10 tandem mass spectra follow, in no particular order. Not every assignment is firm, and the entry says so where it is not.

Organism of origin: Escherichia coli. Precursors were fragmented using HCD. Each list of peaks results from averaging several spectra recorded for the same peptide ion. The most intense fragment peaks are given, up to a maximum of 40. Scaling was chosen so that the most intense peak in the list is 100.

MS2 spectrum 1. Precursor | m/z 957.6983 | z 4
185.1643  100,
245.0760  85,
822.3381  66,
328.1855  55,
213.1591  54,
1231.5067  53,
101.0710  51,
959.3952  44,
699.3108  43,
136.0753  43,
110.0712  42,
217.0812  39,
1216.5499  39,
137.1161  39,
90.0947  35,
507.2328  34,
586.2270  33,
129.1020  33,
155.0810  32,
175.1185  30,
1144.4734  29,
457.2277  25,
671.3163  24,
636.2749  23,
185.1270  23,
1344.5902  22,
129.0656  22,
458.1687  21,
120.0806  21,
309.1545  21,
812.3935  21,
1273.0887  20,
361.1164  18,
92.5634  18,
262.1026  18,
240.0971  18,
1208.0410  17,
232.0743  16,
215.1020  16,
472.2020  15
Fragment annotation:
175.12	y(1)+ +R
507.23	y(5)+
636.27	y(6)+ +E
822.34	y(8)+ +GE
959.40	y(9)+ +H
1144.47	y(11)+ +GQ
1231.51	y(12)+ +S
1344.59	y(13)+ +L
213.16	b(2)+ +IV
328.19	b(3)+ +D
457.23	b(4)+ +E
185.16	a(2)+
129.07	internal GA
155.08	internal PG
215.10	internal VD
217.08	internal DE-CO
245.08	internal DE
361.12	internal AEC(cam)
472.20	internal VDEQ
101.07	Imm-Q
110.07	Imm-H
Call: IVDEQPGAEC(cam)QLIGTATGKQSNWLSGQHGEEGGSMR
Match confidence: 0.90
Modified residues: carbamidomethylation on C10 | Elemental formula: C158H251N49O58S2 | Species: Escherichia coli

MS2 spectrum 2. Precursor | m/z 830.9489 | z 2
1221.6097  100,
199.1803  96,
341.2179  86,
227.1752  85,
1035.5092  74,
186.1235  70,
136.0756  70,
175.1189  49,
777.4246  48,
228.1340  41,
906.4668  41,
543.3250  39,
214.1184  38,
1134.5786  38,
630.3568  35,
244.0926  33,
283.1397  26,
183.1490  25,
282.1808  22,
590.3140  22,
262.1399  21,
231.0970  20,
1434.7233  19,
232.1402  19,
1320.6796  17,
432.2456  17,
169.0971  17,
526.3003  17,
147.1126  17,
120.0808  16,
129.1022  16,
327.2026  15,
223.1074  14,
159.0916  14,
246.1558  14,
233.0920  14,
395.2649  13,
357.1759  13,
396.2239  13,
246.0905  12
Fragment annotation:
175.12	y(1)+ +R
246.16	y(2)+ +A
543.33	y(5)+ +PSI
630.36	y(6)+ +S
777.42	y(7)+ +F
906.47	y(8)+ +E
1035.51	y(9)+ +E
1134.58	y(10)+ +V
1221.61	y(11)+ +S
1320.68	y(12)+ +V
1434.72	y(13)+ +N
227.18	b(2)+ +IL
341.22	b(3)+ +N
526.30	y(5)-NH3+
199.18	a(2)+
186.12	internal NV-CO
214.12	internal NV
228.13	internal LN
327.20	internal LNV
120.08	Imm-F
Call: ILNVSVEEFSPSIAR
Match confidence: 0.99
Modified residues: none | Elemental formula: C74H121N19O24

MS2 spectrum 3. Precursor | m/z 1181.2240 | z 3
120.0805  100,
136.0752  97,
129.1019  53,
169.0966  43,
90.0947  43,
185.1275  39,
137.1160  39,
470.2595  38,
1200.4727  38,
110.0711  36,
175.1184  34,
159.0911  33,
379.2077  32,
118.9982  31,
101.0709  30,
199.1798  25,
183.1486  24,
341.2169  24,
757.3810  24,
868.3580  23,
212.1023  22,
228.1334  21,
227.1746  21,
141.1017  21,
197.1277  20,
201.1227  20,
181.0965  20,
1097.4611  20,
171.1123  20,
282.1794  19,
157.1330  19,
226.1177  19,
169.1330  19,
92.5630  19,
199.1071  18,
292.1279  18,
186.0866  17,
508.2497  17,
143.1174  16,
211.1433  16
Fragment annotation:
175.12	y(1)+ +R
379.21	y(3)+ +GF
508.25	y(4)+ +E
868.36	y(7)+ +C(cam)EA
1097.46	y(9)+ +TQ
1200.47	y(10)+ +C
227.17	b(2)+ +II
341.22	b(3)+ +N
470.26	b(4)+ +E
199.18	a(2)+
101.07	Imm-Q
120.08	Imm-F
136.08	Imm-Y
Call: IINEISPAANTALEGLYQSGDALCTQC(cam)EAEGFR
Match confidence: 0.90
Modified residues: carbamidomethylation on C27 | Elemental formula: C150H237N41O54S2 | Species: Escherichia coli

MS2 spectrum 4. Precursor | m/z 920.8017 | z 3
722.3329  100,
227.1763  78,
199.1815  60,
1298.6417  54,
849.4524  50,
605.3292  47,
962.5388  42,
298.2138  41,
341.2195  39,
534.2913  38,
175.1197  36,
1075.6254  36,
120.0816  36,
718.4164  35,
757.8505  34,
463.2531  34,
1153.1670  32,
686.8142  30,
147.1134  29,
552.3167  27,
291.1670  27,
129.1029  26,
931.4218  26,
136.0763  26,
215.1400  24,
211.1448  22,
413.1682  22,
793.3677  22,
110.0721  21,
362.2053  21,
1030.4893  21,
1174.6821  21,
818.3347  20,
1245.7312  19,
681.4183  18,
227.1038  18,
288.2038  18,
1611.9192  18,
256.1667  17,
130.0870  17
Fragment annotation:
147.11	y(1)+ +K
291.17	y(3)+ +SG
362.21	y(4)+ +A
463.25	y(5)+ +T
534.29	y(6)+ +A
605.33	y(7)+ +A
718.42	y(8)+ +L
849.45	y(9)+ +M
962.54	y(10)+ +L
1075.63	y(11)+ +L
1174.68	y(12)+ +V
1245.73	y(13)+ +A
215.14	b(2)+ +IT
818.33	b(8)+
931.42	b(9)+ +I
1030.49	b(10)+ +V
129.10	y(1)-H2O+
130.09	y(1)-NH3+
256.17	internal LAA
Call: ITGAEDAC(cam)IVNNN(deam)AAAVLLMLAATASGK
Match confidence: 0.40
Lower-ranked matches: ITGAEDAC(cam)IVNN(deam)NAAAVLLMLAATASGK [0.30]; ITGAEDAC(cam)IVN(deam)NNAAAVLLMLAATASGK [0.25]
Species: Escherichia coli

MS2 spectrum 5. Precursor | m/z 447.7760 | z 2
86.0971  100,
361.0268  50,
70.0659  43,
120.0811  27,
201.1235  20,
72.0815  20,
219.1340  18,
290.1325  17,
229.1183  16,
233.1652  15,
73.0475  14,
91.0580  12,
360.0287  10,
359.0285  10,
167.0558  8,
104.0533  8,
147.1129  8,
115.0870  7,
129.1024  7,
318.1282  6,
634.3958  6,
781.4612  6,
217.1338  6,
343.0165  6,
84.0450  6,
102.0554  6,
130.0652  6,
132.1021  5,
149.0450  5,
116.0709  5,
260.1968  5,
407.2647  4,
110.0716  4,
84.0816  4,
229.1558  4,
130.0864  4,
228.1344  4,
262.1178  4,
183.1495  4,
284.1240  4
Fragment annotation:
147.11	y(1)+ +K
260.20	y(2)+ +I
407.26	y(3)+ +F
634.40	y(5)+ +NL
781.46	y(6)+ +F
129.10	y(1)-H2O+
130.09	y(1)-NH3+
233.17	a(2)+
84.08	Imm-K-NH3
86.10	Imm-L/I
120.08	Imm-F
Call: IFNLFIK
Match confidence: 0.99
Modified residues: none | Elemental formula: C46H71N9O9

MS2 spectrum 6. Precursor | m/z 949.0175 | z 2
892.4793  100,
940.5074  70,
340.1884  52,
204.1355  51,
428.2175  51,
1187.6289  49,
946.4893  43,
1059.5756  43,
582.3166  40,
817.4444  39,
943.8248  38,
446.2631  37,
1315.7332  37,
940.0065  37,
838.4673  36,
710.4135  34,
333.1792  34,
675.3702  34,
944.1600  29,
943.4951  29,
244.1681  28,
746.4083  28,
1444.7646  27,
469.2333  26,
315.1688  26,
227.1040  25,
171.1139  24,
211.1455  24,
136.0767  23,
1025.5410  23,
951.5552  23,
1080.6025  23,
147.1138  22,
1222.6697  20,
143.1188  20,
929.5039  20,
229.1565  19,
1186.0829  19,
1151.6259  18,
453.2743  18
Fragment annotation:
147.11	y(1)+ +K
204.14	y(2)+ +G
333.18	y(3)+ +E
446.26	y(4)+ +L
675.37	y(6)+ +TQ
746.41	y(7)+ +A
817.44	y(8)+ +A
946.49	y(9)+ +E
1059.58	y(10)+ +L
1187.63	y(11)+ +Q
1315.73	y(12)+ +K
1444.76	y(13)+ +E
892.48	y(16)++ +PEL
211.15	b(2)+ +IP
340.19	b(3)+ +E
453.27	b(4)+ +L
582.32	b(5)+ +E
710.41	b(6)+ +K
838.47	b(7)+ +Q
951.56	b(8)+ +L
1080.60	b(9)+ +E
1151.63	b(10)+ +A
1222.67	b(11)+ +A
315.17	y(3)-H2O+
940.51	precursor-NH3++
227.10	internal PE
428.22	internal QLEG
469.23	internal PELE
Call: IPELEKQLEAATQLEGK
Match confidence: 0.99
Modified residues: none | Elemental formula: C83H141N21O29 | Species: Escherichia coli

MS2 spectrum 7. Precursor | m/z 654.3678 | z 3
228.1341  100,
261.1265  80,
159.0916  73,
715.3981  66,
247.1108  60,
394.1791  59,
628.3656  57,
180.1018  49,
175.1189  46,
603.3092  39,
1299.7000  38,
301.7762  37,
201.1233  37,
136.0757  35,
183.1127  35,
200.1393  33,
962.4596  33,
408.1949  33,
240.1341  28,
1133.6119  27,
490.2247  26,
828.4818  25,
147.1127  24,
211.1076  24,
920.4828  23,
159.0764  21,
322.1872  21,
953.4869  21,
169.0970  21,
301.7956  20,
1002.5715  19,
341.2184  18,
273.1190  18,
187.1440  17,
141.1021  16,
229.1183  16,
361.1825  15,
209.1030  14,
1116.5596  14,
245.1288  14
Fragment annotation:
147.11	y(1)+ +K
628.37	y(6)+
715.40	y(7)+ +S
828.48	y(8)+ +I
1299.70	y(13)+
228.13	b(2)+ +IN
341.22	b(3)+ +I
1002.57	b(10)+
1133.61	b(11)+ +M
211.11	b(2)-NH3+
200.14	a(2)+
240.13	internal PAA
322.19	internal LAH
Call: INILAHPATAMISPAALEK
Match confidence: 0.90
Modified residues: none | Elemental formula: C88H149N23O25S | Species: Escherichia coli

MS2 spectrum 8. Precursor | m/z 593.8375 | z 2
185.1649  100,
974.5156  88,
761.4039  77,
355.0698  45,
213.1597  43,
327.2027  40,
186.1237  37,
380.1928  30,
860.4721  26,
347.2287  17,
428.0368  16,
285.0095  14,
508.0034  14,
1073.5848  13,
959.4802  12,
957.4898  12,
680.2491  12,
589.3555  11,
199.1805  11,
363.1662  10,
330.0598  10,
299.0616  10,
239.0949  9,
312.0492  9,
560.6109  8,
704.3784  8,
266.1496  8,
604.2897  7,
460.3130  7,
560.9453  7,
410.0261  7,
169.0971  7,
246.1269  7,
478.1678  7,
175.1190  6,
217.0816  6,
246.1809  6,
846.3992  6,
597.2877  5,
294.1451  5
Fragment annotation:
246.18	y(2)+ +VK
347.23	y(3)+ +T
460.31	y(4)+ +I
589.36	y(5)+ +E
704.38	y(6)+ +D
761.40	y(7)+ +G
860.47	y(8)+ +V
974.52	y(9)+ +N
1073.58	y(10)+ +V
213.16	b(2)+ +IV
327.20	b(3)+ +N
957.49	y(9)-NH3+
185.16	a(2)+
Call: IVNVGDEITVK
Match confidence: 0.99
Modified residues: none | Elemental formula: C52H91N13O18 | Species: Escherichia coli

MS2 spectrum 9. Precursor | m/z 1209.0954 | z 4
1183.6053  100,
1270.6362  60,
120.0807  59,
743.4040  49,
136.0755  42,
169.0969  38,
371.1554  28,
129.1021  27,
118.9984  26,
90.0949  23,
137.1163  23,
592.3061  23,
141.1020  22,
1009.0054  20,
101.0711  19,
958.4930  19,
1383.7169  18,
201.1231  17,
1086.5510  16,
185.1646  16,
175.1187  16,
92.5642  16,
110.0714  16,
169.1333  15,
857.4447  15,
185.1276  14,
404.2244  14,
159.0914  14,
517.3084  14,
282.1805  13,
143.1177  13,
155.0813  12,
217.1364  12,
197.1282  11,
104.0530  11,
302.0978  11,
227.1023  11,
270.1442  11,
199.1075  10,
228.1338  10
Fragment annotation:
175.12	y(1)+ +R
404.22	y(3)+ +TQ
517.31	y(4)+ +L
743.40	y(6)+ +PE
857.44	y(7)+ +N
958.49	y(8)+ +T
1086.55	y(10)+ +GA
1183.61	y(11)+ +P
592.31	y(11)++
1270.64	y(12)+ +S
1383.72	y(13)+ +I
1009.01	b(19)++
185.16	a(2)+
141.10	internal PA-CO
155.08	internal PG
169.10	internal PA
199.11	internal PE-CO
201.12	internal IS
227.10	internal PE
302.10	internal DEG
371.16	internal PASD
101.07	Imm-Q
104.05	Imm-M
110.07	Imm-H
136.08	Imm-Y
Call: IVN(deam)DGIKYVIGHLCSSSTQPASDIYEDEGILMISPGATNPELTQR
Match confidence: 0.90
Modified residues: deamidation on N3 | Elemental formula: C209H334N54O73S2 | Species: Escherichia coli

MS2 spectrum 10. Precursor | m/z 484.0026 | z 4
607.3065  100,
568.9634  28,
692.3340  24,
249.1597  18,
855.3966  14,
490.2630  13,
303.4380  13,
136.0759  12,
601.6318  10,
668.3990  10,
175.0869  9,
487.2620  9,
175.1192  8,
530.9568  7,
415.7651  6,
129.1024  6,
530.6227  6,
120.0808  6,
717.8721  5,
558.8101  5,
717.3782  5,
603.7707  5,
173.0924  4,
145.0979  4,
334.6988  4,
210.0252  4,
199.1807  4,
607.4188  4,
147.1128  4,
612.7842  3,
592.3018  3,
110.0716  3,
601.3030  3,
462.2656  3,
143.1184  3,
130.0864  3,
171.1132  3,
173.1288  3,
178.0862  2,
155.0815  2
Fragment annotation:
175.12	y(1)+ +R
462.27	y(4)+ +SLS
415.77	y(7)++ +RVI
558.81	y(10)++ +GND
717.38	y(13)++ +GPY
530.62	y(14)+++ +R
568.96	y(15)+++ +D
607.31	y(16)+++ +N(deam)
155.08	internal GP
136.08	Imm-Y
530.96	y(14)+++ M+1
717.87	y(13)++ M+1
Call: IN(deam)DRGPYGNDRVISLSR
Match confidence: 0.90
Lower-ranked matches: INDRGPYGN(deam)DRVISLSR [0.05]
Modified residues: deamidation on N2 | Elemental formula: C81H133N27O28 | Species: Escherichia coli